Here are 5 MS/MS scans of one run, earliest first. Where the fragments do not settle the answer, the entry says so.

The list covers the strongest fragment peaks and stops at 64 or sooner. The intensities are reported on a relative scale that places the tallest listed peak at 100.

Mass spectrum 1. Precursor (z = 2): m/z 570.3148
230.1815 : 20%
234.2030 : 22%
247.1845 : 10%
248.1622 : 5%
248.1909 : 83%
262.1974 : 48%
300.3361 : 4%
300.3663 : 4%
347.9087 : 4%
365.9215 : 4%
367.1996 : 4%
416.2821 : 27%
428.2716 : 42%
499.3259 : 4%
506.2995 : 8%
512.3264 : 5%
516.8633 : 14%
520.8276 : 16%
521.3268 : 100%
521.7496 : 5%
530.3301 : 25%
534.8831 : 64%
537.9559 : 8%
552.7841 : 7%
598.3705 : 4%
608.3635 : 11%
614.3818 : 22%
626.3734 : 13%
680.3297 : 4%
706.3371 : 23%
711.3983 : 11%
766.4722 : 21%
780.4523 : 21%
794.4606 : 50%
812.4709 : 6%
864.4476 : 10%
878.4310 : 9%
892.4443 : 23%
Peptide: R(+6)VPS(ph)PTPAPK(+4) 0.70
Precursor neutral mass: 1138.615 Da
Fragment annotation:
230.1815 : 20% (y2-18)
234.2030 : 22% (a2)
247.1845 : 10% (unknown)
248.1622 : 5% (unknown)
248.1909 : 83% (y2)
262.1974 : 48% (b2)
300.3361 : 4% (unknown)
300.3663 : 4% (unknown)
347.9087 : 4% (unknown)
365.9215 : 4% (unknown)
367.1996 : 4% (internal PTPA)
416.2821 : 27% (y4)
428.2716 : 42% (b4-98)
499.3259 : 4% (unknown)
506.2995 : 8% (unknown)
512.3264 : 5% (unknown)
516.8633 : 14% (unknown)
520.8276 : 16% (unknown)
521.3268 : 100% (p-98^2+)
521.7496 : 5% (unknown)
530.3301 : 25% (unknown)
534.8831 : 64% (unknown)
537.9559 : 8% (unknown)
552.7841 : 7% (unknown)
598.3705 : 4% (unknown)
608.3635 : 11% (unknown)
614.3818 : 22% (y6)
626.3734 : 13% (b6-98)
680.3297 : 4% (unknown)
706.3371 : 23% (b6-18)
711.3983 : 11% (unknown)
766.4722 : 21% (unknown)
780.4523 : 21% (y8-98)
794.4606 : 50% (b8-98)
812.4709 : 6% (unknown)
864.4476 : 10% (a8)
878.4310 : 9% (y8)
892.4443 : 23% (b8)

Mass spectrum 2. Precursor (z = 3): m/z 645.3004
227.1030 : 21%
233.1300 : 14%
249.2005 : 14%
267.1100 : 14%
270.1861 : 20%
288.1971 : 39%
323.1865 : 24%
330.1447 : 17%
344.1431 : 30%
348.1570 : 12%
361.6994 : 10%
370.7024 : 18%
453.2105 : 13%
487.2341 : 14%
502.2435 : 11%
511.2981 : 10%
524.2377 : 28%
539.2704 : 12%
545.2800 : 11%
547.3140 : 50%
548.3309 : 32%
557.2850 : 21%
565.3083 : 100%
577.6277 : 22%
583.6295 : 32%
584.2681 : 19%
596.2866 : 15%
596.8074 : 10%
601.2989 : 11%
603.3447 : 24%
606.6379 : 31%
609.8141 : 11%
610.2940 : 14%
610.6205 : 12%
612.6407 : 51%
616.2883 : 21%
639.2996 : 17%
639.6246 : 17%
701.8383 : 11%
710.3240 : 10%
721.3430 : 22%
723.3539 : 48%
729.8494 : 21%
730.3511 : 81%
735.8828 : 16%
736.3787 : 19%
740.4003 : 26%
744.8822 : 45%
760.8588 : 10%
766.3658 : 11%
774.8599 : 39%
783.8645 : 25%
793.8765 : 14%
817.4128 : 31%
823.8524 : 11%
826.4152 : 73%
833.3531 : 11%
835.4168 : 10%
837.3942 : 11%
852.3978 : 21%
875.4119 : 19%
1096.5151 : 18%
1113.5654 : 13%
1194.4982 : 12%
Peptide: SPYGSR(+6)S(ph)PFEHSVEHK(+4) 0.80; else SPYGS(ph)R(+6)SPFEHSVEHK(+4) 0.05
Same sequence; the site is what is uncertain.
Protein: Chromodomain-helicase-DNA-binding protein 1 (CHD1, O14646); Position in protein: 1683-1698; Precursor neutral mass: 1932.879 Da
Fragment annotation for the leading candidate:
227.1030 : 21% (unknown)
233.1300 : 14% (unknown)
249.2005 : 14% (unknown)
267.1100 : 14% (unknown)
270.1861 : 20% (y2-18)
288.1971 : 39% (y2)
323.1865 : 24% (unknown)
330.1447 : 17% (b3-18)
344.1431 : 30% (unknown)
348.1570 : 12% (b3)
361.6994 : 10% (y6-18^2+)
370.7024 : 18% (y6^2+)
453.2105 : 13% (internal EHSV)
487.2341 : 14% (unknown)
502.2435 : 11% (unknown)
511.2981 : 10% (unknown)
524.2377 : 28% (unknown)
539.2704 : 12% (unknown)
545.2800 : 11% (unknown)
547.3140 : 50% (unknown)
548.3309 : 32% (unknown)
557.2850 : 21% (y9^2+)
565.3083 : 100% (unknown)
577.6277 : 22% (unknown)
583.6295 : 32% (unknown)
584.2681 : 19% (unknown)
596.2866 : 15% (unknown)
596.8074 : 10% (unknown)
601.2989 : 11% (unknown)
603.3447 : 24% (y5)
606.6379 : 31% (unknown)
609.8141 : 11% (unknown)
610.2940 : 14% (unknown)
610.6205 : 12% (unknown)
612.6407 : 51% (p-98^3+)
616.2883 : 21% (y15^3+)
639.2996 : 17% (p-18^3+)
639.6246 : 17% (p-17^3+)
701.8383 : 11% (unknown)
710.3240 : 10% (unknown)
721.3430 : 22% (unknown)
723.3539 : 48% (b7-98)
729.8494 : 21% (unknown)
730.3511 : 81% (unknown)
735.8828 : 16% (unknown)
736.3787 : 19% (unknown)
740.4003 : 26% (y6)
744.8822 : 45% (y13-98^2+)
760.8588 : 10% (unknown)
766.3658 : 11% (unknown)
774.8599 : 39% (b14-98^2+)
783.8645 : 25% (unknown)
793.8765 : 14% (y13^2+)
817.4128 : 31% (unknown)
823.8524 : 11% (b14^2+)
826.4152 : 73% (y14-98^2+)
833.3531 : 11% (unknown)
835.4168 : 10% (unknown)
837.3942 : 11% (unknown)
852.3978 : 21% (unknown)
875.4119 : 19% (y14^2+)
1096.5151 : 18% (b10-98)
1113.5654 : 13% (y9)
1194.4982 : 12% (b10)

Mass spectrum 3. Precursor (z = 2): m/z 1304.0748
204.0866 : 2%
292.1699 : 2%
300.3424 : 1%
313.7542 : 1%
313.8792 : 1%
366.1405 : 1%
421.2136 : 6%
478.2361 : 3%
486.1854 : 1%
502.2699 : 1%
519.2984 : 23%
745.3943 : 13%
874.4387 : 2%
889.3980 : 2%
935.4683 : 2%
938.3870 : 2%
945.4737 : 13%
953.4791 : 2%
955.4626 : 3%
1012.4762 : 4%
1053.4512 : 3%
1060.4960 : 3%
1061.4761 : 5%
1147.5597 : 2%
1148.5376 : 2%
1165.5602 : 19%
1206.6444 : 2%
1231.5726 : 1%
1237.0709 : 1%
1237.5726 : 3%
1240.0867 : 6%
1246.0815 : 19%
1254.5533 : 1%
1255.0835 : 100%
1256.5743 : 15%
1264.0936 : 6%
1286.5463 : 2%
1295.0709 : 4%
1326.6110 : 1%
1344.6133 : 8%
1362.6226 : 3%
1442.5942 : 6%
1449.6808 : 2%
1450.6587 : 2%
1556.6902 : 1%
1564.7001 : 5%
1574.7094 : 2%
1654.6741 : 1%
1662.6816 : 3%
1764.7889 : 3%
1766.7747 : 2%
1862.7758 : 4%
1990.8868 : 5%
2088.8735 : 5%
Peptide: R(+6)EEGPPPPSPDGAS(ph)SDAEPEPPSGR(+6) 0.70; else R(+6)EEGPPPPSPDGASS(ph)DAEPEPPSGR(+6) 0.20
Same sequence; the site is what is uncertain.
Protein: Structural maintenance of chromosomes protein 4 (SMC4, Q9NTJ3); Position in protein: 14-38; Precursor neutral mass: 2606.135 Da
Fragment annotation for the leading candidate:
204.0866 : 2% (unknown)
292.1699 : 2% (b2)
300.3424 : 1% (unknown)
313.7542 : 1% (unknown)
313.8792 : 1% (unknown)
366.1405 : 1% (unknown)
421.2136 : 6% (b3)
478.2361 : 3% (b4)
486.1854 : 1% (unknown)
502.2699 : 1% (y5-17)
519.2984 : 23% (y5)
745.3943 : 13% (y7)
874.4387 : 2% (y8)
889.3980 : 2% (unknown)
935.4683 : 2% (b9-18)
938.3870 : 2% (unknown)
945.4737 : 13% (y9)
953.4791 : 2% (b9)
955.4626 : 3% (unknown)
1012.4762 : 4% (unknown)
1053.4512 : 3% (unknown)
1060.4960 : 3% (y10)
1061.4761 : 5% (unknown)
1147.5597 : 2% (b11-18)
1148.5376 : 2% (b11-17)
1165.5602 : 19% (b11)
1206.6444 : 2% (unknown)
1231.5726 : 1% (unknown)
1237.0709 : 1% (unknown)
1237.5726 : 3% (unknown)
1240.0867 : 6% (unknown)
1246.0815 : 19% (unknown)
1254.5533 : 1% (unknown)
1255.0835 : 100% (p-98^2+)
1256.5743 : 15% (unknown)
1264.0936 : 6% (unknown)
1286.5463 : 2% (unknown)
1295.0709 : 4% (p-18^2+)
1326.6110 : 1% (unknown)
1344.6133 : 8% (y14-98)
1362.6226 : 3% (unknown)
1442.5942 : 6% (y14)
1449.6808 : 2% (b15-98)
1450.6587 : 2% (unknown)
1556.6902 : 1% (y16-98)
1564.7001 : 5% (b16-98)
1574.7094 : 2% (unknown)
1654.6741 : 1% (y16)
1662.6816 : 3% (b16)
1764.7889 : 3% (b18-98)
1766.7747 : 2% (unknown)
1862.7758 : 4% (unknown)
1990.8868 : 5% (b20-98)
2088.8735 : 5% (unknown)

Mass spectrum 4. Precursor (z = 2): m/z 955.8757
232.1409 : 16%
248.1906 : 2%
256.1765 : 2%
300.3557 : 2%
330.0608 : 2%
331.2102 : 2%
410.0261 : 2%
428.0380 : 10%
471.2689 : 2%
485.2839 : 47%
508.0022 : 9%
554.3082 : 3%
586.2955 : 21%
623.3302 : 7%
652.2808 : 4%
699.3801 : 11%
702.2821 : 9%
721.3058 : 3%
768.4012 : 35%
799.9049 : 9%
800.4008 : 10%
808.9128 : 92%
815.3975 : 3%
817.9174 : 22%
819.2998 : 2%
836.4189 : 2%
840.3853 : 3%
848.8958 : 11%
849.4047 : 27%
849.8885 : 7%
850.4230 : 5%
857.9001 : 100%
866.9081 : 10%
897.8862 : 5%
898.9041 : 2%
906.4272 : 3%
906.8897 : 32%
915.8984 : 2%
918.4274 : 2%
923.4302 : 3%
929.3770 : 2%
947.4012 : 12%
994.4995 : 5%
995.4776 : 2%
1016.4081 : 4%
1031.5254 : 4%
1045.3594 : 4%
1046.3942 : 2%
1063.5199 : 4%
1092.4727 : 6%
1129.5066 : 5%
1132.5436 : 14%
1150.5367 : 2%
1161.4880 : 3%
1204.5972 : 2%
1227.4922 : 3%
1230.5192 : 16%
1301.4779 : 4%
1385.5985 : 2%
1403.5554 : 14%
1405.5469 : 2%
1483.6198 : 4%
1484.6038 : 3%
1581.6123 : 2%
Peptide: RVTNDIS(ph)PES(ph)S(ph)PGVGR 0.99
PTMs: phosphorylation on S7, phosphorylation on S10 and phosphorylation on S11; Monoisotopic mass: 1909.7374 Da; Mass error: -0.3 ppm; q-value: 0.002; Protein: Pericentriolar material 1 protein (PCM1, Q15154); Position in protein: 59-74; Precursor neutral mass: 1909.737 Da
Fragment annotation:
232.1409 : 16% (y2)
248.1906 : 2% (unknown)
256.1765 : 2% (b2)
300.3557 : 2% (unknown)
330.0608 : 2% (unknown)
331.2102 : 2% (y3)
410.0261 : 2% (unknown)
428.0380 : 10% (unknown)
471.2689 : 2% (b4)
485.2839 : 47% (y5)
508.0022 : 9% (unknown)
554.3082 : 3% (y6-98)
586.2955 : 21% (b5)
623.3302 : 7% (unknown)
652.2808 : 4% (y6)
699.3801 : 11% (b6)
702.2821 : 9% (unknown)
721.3058 : 3% (y7-98)
768.4012 : 35% (b7-98)
799.9049 : 9% (unknown)
800.4008 : 10% (unknown)
808.9128 : 92% (unknown)
815.3975 : 3% (unknown)
817.9174 : 22% (unknown)
819.2998 : 2% (unknown)
836.4189 : 2% (unknown)
840.3853 : 3% (unknown)
848.8958 : 11% (unknown)
849.4047 : 27% (unknown)
849.8885 : 7% (unknown)
850.4230 : 5% (unknown)
857.9001 : 100% (unknown)
866.9081 : 10% (unknown)
897.8862 : 5% (unknown)
898.9041 : 2% (unknown)
906.4272 : 3% (unknown)
906.8897 : 32% (p-98^2+)
915.8984 : 2% (unknown)
918.4274 : 2% (unknown)
923.4302 : 3% (unknown)
929.3770 : 2% (unknown)
947.4012 : 12% (y9-98)
994.4995 : 5% (b9-98)
995.4776 : 2% (unknown)
1016.4081 : 4% (unknown)
1031.5254 : 4% (unknown)
1045.3594 : 4% (unknown)
1046.3942 : 2% (unknown)
1063.5199 : 4% (unknown)
1092.4727 : 6% (b9)
1129.5066 : 5% (unknown)
1132.5436 : 14% (unknown)
1150.5367 : 2% (unknown)
1161.4880 : 3% (b10-98)
1204.5972 : 2% (unknown)
1227.4922 : 3% (y11-98)
1230.5192 : 16% (unknown)
1301.4779 : 4% (unknown)
1385.5985 : 2% (unknown)
1403.5554 : 14% (unknown)
1405.5469 : 2% (unknown)
1483.6198 : 4% (unknown)
1484.6038 : 3% (unknown)
1581.6123 : 2% (unknown)

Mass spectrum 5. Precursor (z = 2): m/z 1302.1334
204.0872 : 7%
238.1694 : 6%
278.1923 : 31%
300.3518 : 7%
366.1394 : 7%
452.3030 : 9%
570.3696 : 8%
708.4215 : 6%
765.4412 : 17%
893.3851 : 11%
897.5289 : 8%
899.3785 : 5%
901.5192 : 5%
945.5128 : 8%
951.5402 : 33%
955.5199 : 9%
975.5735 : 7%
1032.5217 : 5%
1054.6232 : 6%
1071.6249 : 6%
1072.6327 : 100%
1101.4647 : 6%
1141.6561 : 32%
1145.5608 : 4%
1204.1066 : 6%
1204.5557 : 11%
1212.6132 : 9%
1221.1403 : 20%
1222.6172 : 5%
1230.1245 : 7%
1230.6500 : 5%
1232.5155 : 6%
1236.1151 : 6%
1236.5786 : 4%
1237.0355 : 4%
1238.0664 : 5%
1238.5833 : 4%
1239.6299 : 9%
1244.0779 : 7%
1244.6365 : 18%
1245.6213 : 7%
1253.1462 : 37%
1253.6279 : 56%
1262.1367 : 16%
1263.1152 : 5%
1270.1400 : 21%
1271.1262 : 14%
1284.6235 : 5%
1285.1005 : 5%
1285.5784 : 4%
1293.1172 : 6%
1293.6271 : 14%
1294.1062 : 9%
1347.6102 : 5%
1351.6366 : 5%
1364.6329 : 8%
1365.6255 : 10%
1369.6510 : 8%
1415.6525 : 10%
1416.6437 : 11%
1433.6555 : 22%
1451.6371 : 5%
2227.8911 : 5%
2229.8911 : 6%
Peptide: GAWGNNM(ox)NSGLNK(+4)S(ph)PPLGGAQTISK(+4) 0.90
PTMs: oxidation on M7, a SILAC label on K13, phosphorylation on S14 and a SILAC label on K25; Monoisotopic mass: 2602.2451 Da; Mass error: +2.8 ppm; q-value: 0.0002; Protein: Friend leukemia integration 1 transcription factor (FLI1, Q01543); Position in protein: 228-252; Precursor neutral mass: 2602.252 Da
Fragment annotation:
204.0872 : 7% (unknown)
238.1694 : 6% (y2)
278.1923 : 31% (unknown)
300.3518 : 7% (unknown)
366.1394 : 7% (unknown)
452.3030 : 9% (y4)
570.3696 : 8% (unknown)
708.4215 : 6% (y7)
765.4412 : 17% (y8)
893.3851 : 11% (unknown)
897.5289 : 8% (unknown)
899.3785 : 5% (unknown)
901.5192 : 5% (unknown)
945.5128 : 8% (unknown)
951.5402 : 33% (unknown)
955.5199 : 9% (unknown)
975.5735 : 7% (y10)
1032.5217 : 5% (unknown)
1054.6232 : 6% (y11-18)
1071.6249 : 6% (unknown)
1072.6327 : 100% (y11)
1101.4647 : 6% (unknown)
1141.6561 : 32% (y12-98)
1145.5608 : 4% (unknown)
1204.1066 : 6% (unknown)
1204.5557 : 11% (unknown)
1212.6132 : 9% (unknown)
1221.1403 : 20% (unknown)
1222.6172 : 5% (unknown)
1230.1245 : 7% (unknown)
1230.6500 : 5% (unknown)
1232.5155 : 6% (b12)
1236.1151 : 6% (unknown)
1236.5786 : 4% (unknown)
1237.0355 : 4% (unknown)
1238.0664 : 5% (unknown)
1238.5833 : 4% (unknown)
1239.6299 : 9% (y12)
1244.0779 : 7% (unknown)
1244.6365 : 18% (unknown)
1245.6213 : 7% (unknown)
1253.1462 : 37% (p-98^2+)
1253.6279 : 56% (unknown)
1262.1367 : 16% (unknown)
1263.1152 : 5% (unknown)
1270.1400 : 21% (p-64^2+)
1271.1262 : 14% (unknown)
1284.6235 : 5% (unknown)
1285.1005 : 5% (unknown)
1285.5784 : 4% (unknown)
1293.1172 : 6% (p-18^2+)
1293.6271 : 14% (p-17^2+)
1294.1062 : 9% (unknown)
1347.6102 : 5% (b13-17)
1351.6366 : 5% (unknown)
1364.6329 : 8% (b13)
1365.6255 : 10% (b13 isotope)
1369.6510 : 8% (unknown)
1415.6525 : 10% (unknown)
1416.6437 : 11% (unknown)
1433.6555 : 22% (b14-98)
1451.6371 : 5% (unknown)
2227.8911 : 5% (unknown)
2229.8911 : 6% (unknown)

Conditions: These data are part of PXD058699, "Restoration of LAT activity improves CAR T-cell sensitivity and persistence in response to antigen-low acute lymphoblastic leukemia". Material from Homo sapiens was analysed. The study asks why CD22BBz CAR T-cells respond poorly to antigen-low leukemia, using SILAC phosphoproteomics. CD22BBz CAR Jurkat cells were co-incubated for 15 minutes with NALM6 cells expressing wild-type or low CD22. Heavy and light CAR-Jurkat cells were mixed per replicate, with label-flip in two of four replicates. Sample details: strain: Jurkat (CD22BBz CAR clone) co-incubated with NALM6; material: cells; time: 15 min co-incubation; extract: phosphopeptides (TiO2 and Fe-NTA enrichment); fraction: high pH fraction 6. Proteolysis: trypsin. Acquired on Q Exactive HF-X with HCD.